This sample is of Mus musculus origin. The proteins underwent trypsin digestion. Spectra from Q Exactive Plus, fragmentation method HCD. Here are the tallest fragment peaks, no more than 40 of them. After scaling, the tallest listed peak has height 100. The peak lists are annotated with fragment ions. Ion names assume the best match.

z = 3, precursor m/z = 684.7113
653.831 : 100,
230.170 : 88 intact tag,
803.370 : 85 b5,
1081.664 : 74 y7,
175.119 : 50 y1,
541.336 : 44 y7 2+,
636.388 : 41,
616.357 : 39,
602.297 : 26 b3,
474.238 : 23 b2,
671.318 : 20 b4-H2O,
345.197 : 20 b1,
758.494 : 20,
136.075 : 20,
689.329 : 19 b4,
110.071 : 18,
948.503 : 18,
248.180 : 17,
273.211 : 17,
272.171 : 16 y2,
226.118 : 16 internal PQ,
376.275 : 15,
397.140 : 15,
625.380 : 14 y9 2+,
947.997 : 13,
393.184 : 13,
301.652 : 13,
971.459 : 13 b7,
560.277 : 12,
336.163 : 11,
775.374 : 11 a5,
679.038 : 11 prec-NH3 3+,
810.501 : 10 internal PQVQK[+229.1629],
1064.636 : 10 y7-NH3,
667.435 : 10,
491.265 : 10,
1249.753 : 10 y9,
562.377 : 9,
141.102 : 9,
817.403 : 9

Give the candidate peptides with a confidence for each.
[+229.1629]-DEQSNPAPQVQK[+229.1629]PR (confidence 99%)

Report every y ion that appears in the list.
y1, y2, y7 and y9.

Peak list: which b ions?
b1, b2, b3, b4, b5 and b7.